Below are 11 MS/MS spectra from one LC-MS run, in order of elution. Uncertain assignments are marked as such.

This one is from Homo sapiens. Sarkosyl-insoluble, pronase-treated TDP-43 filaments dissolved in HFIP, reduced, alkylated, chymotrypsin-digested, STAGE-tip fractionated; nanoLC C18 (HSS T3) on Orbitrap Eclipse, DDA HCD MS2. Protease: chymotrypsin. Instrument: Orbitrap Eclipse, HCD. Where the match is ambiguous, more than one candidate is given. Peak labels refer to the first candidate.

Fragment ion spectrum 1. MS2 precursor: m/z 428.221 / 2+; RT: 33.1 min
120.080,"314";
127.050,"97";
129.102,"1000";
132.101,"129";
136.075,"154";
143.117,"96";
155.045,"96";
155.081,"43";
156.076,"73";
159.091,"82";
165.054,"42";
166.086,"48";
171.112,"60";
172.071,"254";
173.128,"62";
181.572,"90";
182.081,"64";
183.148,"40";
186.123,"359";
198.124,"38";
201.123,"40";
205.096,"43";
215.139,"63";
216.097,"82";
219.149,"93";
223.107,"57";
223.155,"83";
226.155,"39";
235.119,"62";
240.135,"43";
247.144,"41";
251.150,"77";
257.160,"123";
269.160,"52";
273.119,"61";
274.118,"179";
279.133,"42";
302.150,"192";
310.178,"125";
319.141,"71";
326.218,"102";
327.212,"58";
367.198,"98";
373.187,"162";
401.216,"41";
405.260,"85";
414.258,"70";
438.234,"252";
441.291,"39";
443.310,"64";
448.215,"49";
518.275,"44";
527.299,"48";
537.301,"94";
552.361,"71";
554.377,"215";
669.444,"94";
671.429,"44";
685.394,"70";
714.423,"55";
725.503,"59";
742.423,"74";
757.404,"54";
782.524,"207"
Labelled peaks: 182.081 (y1), 310.178 (y2), 367.198 (y3), 438.234 (y4), 537.301 (y5), 269.160 (y5++), 172.071 (b2), 319.141 (b3), 155.045 (b2-NH3), 257.160 (internal AGK), 120.080 (Imm-F), 136.075 (Imm-Y)
Plausible peptides:
1) GNFVAGKY - strong
Matched intensity: 25%

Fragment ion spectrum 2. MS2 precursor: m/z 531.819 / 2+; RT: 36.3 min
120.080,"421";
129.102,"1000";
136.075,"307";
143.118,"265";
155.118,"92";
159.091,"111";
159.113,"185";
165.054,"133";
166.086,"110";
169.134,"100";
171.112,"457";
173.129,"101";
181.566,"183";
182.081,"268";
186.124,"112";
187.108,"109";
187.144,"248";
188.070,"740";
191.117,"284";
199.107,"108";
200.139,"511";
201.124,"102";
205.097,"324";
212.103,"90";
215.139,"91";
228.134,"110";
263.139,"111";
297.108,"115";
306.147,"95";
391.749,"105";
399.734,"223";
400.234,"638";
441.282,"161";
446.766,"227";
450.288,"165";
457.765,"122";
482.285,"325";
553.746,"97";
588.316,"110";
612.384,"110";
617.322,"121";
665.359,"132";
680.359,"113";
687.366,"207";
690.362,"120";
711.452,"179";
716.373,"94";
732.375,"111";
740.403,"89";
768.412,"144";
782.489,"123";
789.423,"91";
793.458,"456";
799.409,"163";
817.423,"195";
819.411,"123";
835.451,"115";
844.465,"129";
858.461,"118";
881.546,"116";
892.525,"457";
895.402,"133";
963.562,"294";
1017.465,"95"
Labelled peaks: 182.081 (y1), 297.108 (y2), 665.359 (y5), 793.458 (y6), 892.525 (y7), 446.766 (y7++), 963.562 (y8), 482.285 (y8++), 171.112 (b2), 441.282 (b8++), 143.118 (a2), 136.075 (Imm-Y)
Plausible peptides:
1) VAVKRVIDY - very strong
Matched intensity: 26%

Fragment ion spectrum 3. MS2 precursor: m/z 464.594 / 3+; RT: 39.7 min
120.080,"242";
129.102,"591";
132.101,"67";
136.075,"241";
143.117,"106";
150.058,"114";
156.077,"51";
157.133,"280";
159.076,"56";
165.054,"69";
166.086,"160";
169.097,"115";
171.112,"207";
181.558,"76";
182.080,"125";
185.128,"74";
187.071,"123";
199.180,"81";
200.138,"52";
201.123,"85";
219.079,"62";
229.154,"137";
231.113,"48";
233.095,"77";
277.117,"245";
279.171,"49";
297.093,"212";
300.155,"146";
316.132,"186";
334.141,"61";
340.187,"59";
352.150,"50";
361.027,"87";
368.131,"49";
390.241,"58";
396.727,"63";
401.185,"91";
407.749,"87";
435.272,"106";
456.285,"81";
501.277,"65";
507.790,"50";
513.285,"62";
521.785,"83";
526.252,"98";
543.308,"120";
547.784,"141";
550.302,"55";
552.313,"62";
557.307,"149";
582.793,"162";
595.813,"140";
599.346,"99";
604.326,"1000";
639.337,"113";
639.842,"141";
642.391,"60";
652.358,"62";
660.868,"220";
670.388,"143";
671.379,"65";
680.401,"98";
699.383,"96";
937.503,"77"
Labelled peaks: 132.101 (y1), 279.171 (y2), 513.285 (y4), 937.503 (y9), 604.326 (y12++), 660.868 (y13++), 185.128 (b2), 557.307 (b12++), 652.358 (y5-NH3), 595.813 (y12-NH3++), 157.133 (a2), 120.080 (Imm-F)
Plausible peptides:
1) ALGGRGPGGRPHFL - strong
Matched intensity: 29%

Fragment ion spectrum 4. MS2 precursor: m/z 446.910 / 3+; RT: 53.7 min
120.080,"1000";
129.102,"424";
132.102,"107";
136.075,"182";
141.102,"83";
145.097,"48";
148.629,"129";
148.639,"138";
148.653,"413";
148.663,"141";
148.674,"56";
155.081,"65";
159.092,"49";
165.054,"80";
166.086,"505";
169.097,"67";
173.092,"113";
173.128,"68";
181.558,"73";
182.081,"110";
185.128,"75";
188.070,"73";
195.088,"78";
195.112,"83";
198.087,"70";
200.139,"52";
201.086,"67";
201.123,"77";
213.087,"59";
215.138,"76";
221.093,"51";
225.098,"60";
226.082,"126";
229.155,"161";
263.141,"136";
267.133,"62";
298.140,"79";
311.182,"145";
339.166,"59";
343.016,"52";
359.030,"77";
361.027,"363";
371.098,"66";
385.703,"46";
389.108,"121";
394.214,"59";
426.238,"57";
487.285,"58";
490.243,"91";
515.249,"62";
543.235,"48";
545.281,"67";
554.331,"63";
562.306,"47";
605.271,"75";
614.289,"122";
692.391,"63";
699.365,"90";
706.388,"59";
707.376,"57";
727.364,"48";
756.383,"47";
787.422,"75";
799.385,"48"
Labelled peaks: 166.086 (y1), 267.133 (y2), 155.081 (b2), 311.182 (b3), 545.281 (b5), 787.422 (b7), 394.214 (b7++), 385.703 (b7-NH3++), 120.080 (Imm-F)
Plausible peptides:
1) GPRFSKNITATF - strong
Matched intensity: 27%

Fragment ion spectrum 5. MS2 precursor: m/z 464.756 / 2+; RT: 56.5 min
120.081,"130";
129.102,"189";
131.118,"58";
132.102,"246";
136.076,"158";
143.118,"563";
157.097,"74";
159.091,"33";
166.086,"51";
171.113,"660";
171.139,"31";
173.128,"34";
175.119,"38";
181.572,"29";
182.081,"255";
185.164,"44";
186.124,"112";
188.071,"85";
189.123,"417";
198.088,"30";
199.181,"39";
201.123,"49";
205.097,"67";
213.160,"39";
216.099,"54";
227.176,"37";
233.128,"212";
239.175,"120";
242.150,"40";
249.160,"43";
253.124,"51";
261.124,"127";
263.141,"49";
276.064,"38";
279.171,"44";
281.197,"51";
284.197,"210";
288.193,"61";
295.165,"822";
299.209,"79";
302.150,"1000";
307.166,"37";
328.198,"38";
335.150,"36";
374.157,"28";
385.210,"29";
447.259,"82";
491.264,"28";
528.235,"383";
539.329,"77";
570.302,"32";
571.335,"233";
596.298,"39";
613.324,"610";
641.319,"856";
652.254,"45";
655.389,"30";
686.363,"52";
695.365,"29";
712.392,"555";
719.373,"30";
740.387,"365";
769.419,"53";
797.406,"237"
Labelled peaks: 132.102 (y1), 189.123 (y2), 288.193 (y3), 374.157 (b3), 528.235 (b5), 641.319 (b6), 740.387 (b7), 797.406 (b8), 171.113 (y2-H2O), 613.324 (a6), 712.392 (a7), 769.419 (a8)
Plausible peptides:
1) RC[+57.0215]GPGIVGL - strong
Matched intensity: 43%

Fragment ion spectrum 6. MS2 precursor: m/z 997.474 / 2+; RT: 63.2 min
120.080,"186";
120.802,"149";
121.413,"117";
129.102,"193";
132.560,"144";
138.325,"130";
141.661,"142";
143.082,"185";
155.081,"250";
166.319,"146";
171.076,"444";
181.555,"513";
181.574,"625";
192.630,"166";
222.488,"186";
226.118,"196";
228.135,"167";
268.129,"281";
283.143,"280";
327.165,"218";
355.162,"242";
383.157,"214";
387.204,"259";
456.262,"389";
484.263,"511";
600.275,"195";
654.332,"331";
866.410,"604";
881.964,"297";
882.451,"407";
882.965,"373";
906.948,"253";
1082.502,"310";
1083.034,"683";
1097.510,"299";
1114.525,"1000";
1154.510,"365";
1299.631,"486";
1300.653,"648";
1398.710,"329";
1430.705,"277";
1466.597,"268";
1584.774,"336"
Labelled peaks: no ion series assigned
Plausible peptides: no confident match

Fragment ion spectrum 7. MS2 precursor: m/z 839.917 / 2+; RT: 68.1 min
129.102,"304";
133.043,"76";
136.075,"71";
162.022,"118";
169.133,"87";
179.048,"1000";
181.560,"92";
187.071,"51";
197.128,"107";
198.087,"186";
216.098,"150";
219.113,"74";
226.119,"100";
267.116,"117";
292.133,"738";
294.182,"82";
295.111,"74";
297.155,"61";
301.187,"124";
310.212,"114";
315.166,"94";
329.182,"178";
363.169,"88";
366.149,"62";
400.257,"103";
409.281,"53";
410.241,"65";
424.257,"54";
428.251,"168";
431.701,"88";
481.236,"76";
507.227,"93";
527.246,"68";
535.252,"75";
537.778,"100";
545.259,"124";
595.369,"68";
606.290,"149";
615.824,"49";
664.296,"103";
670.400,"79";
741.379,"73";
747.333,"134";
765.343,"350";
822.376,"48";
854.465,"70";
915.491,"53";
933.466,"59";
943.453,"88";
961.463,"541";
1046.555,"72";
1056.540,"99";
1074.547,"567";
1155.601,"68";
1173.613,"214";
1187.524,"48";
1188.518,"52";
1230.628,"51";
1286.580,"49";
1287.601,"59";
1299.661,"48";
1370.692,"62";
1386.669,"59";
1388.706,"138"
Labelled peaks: 294.182 (y2), 295.111 (b2), 366.149 (b3), 1187.524 (b10), 1286.580 (b11), 854.465 (y7-NH3), 267.116 (a2), 136.075 (Imm-Y), 1188.518 (b10 M+1)
Plausible peptides:
1) YMAAQENHLEVVKF - very weak

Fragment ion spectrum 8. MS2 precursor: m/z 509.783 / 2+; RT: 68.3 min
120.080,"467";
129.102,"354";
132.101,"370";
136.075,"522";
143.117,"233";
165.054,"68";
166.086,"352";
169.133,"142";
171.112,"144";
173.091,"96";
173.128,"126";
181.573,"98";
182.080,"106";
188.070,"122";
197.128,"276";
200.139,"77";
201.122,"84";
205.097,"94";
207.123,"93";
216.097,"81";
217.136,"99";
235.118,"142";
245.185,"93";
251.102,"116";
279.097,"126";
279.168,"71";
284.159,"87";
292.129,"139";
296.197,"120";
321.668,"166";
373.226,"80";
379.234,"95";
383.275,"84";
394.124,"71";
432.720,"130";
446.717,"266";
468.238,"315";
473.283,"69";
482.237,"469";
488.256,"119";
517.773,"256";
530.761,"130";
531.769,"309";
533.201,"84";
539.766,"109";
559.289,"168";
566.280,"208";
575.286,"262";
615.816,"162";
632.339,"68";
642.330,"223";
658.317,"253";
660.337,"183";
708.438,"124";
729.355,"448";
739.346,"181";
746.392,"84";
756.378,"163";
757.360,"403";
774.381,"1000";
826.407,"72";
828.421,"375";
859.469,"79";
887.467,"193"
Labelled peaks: 132.101 (y1), 245.185 (y2), 373.226 (b3), 488.256 (b4), 559.289 (b5), 660.337 (b6), 774.381 (b7), 887.467 (b8), 642.330 (b6-H2O), 321.668 (b6-H2O++), 756.378 (b7-H2O), 757.360 (b7-NH3), 632.339 (a6), 859.469 (a8)
Plausible peptides:
1) KIMDATNIL - very strong
Matched intensity: 27%

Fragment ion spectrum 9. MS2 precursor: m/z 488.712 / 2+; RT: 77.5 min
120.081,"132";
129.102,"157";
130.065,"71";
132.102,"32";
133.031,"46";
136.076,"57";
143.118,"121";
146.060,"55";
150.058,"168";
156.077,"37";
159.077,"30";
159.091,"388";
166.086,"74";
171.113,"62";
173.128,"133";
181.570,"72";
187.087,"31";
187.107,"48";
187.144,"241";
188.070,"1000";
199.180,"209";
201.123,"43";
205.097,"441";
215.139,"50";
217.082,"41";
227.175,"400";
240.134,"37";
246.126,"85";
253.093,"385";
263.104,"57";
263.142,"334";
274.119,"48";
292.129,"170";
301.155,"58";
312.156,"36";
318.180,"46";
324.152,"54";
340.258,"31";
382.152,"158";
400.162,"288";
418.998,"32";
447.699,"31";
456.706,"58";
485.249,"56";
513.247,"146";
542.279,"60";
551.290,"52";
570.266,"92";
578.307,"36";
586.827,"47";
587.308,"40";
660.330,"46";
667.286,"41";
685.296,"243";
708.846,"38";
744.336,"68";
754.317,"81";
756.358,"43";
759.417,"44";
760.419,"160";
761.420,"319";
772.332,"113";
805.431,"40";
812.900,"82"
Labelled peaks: 205.097 (y1), 292.129 (y2), 253.093 (b2), 400.162 (b3), 513.247 (b4), 570.266 (b5), 685.296 (b6), 772.332 (b7), 187.087 (y1-H2O), 274.119 (y2-H2O), 382.152 (b3-H2O), 667.286 (b6-H2O), 754.317 (b7-H2O), 485.249 (a4), 744.336 (a7), 318.180 (internal FLG), 120.081 (Imm-F), 159.091 (Imm-W)
Plausible peptides:
1) HDFLGDSW - very strong
Matched intensity: 37%

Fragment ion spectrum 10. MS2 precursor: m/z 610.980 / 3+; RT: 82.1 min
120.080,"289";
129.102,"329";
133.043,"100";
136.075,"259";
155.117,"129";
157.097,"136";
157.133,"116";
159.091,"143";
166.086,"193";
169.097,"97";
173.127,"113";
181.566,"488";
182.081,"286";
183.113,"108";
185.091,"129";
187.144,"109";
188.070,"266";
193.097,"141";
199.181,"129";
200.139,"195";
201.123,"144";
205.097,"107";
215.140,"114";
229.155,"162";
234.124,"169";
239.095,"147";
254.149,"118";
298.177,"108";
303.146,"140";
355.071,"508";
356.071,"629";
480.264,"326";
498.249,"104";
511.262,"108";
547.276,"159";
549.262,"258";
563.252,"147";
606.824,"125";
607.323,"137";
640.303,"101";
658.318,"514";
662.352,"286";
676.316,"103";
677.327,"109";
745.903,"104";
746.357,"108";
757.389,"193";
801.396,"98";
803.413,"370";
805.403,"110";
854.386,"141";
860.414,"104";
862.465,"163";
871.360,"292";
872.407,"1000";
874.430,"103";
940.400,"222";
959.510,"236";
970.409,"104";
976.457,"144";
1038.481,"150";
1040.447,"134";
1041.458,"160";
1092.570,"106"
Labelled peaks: 205.097 (y1), 549.262 (y4), 662.352 (y5), 862.465 (y7), 959.510 (y8), 480.264 (y8++), 658.318 (b6), 757.389 (b7), 872.407 (b8), 511.262 (b5-H2O), 640.303 (b6-H2O), 854.386 (b8-H2O), 1038.481 (b10-H2O), 805.403 (b15-NH3++), 298.177 (internal PSL), 159.091 (Imm-W)
Plausible peptides:
1) ESRGVEVDPSLIKDTW - strong
Matched intensity: 31%

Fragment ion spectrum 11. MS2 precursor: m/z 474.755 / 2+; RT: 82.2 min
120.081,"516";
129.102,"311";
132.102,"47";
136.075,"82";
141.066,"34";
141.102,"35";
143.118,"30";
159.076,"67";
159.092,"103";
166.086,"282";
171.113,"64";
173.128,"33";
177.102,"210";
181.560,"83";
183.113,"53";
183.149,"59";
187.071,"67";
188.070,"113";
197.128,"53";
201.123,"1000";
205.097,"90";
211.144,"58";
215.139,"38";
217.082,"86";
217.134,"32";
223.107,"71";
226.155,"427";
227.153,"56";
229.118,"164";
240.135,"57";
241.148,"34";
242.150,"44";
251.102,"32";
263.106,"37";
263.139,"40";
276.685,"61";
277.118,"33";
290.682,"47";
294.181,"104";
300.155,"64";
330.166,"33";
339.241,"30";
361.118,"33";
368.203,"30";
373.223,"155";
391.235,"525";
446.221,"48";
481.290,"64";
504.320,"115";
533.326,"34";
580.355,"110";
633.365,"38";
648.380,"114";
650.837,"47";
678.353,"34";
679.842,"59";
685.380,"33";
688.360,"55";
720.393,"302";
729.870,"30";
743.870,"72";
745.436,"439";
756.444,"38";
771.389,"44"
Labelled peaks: 166.086 (y1), 294.181 (y2), 391.235 (y3), 504.320 (y4), 633.365 (y5), 720.393 (y6), 229.118 (b2), 373.223 (y3-H2O), 201.123 (a2), 183.149 (internal LP-CO), 211.144 (internal LP), 217.082 (internal SE), 226.155 (internal PK), 330.166 (internal LSE), 339.241 (internal LPK), 120.081 (Imm-F)
Plausible peptides:
1) DLSELPKF - very strong
Matched intensity: 53%